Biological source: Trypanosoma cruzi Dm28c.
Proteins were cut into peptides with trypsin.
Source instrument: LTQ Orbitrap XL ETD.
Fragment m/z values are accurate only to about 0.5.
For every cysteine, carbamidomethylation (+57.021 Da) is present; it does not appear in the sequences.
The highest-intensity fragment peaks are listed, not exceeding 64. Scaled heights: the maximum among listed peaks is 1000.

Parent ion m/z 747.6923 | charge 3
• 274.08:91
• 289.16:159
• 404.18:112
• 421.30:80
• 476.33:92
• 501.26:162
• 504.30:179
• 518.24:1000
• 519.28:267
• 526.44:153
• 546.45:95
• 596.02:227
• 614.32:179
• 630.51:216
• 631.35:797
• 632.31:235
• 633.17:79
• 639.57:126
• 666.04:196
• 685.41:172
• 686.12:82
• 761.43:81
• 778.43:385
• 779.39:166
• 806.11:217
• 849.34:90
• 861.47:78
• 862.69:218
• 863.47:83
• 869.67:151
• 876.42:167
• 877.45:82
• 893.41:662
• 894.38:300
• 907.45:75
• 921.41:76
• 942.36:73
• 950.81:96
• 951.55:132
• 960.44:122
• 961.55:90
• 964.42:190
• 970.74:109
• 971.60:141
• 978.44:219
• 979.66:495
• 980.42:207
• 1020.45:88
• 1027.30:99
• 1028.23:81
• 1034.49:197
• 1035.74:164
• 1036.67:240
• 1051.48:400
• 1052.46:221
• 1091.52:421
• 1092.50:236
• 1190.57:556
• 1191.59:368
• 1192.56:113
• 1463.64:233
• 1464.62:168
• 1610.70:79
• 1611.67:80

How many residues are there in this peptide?
Its length is 20 residues.

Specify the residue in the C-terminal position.
R, that is, arginine.

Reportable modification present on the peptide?
No modifications to list.

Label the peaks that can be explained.
| m/z | ion |
|---|---|
| 289.16 | y(2) +NR |
| 404.18 | y(3) +D |
| 518.24 | y(4) +N |
| 631.35 | y(5) +I |
| 778.43 | y(6) +F |
| 893.41 | y(7) +D |
| 964.42 | y(8) +A |
| 1051.48 | y(9) +S |
| 526.44 | y(9)++ |
| 869.67 | y(15)++ |
| 950.81 | y(16)++ +Y |
| 979.66 | y(17)++ +G |
| 504.30 | b(5) |
| 849.34 | b(8) +TDE |
| 978.44 | b(9) +E |
| 1091.52 | b(10) +L |
| 546.45 | b(10)++ |
| 1190.57 | b(11) +V |
| 596.02 | b(11)++ |
| 639.57 | b(12)++ +S |
| 1463.64 | b(14) +AD |
| 1610.70 | b(15) +F |
| 806.11 | b(15)++ |
| 862.69 | b(16)++ +I |
| 501.26 | y(4)-NH3 |
| 614.32 | y(5)-NH3 |
| 876.42 | y(7)-NH3 |
| 960.44 | b(9)-H2O |
| 630.51 | b(12)-H2O++ |
| 666.04 | b(13)-H2O++ |
| 761.43 | y(13)++ or y(6)-NH3 |
| 519.28 | y(4) iso1 |
| 779.39 | y(6) iso1 |
| 877.45 | y(7)-NH3 iso1 |
| 894.38 | y(7) iso1 |
| 961.55 | b(9)-H2O iso1 |
| 1052.46 | y(9) iso1 |
| 1191.59 | b(11) iso1 |
| 1464.62 | b(14) iso1 |
| 1611.67 | b(15) iso1 |

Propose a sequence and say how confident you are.
1. GILGYTDEELVSADFINDNR, probability 99%

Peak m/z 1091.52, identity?
The peak at m/z 1091.52 belongs to b(10), i.e. the first 10 residues (GILGYTDEEL), charge 1+.

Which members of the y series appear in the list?
y2, y3, y4, y5, y6, y7, y8, y9, y15, y16 and y17.

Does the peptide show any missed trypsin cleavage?
There are none.

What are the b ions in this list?
b5, b8, b9, b10, b11, b12, b14, b15 and b16.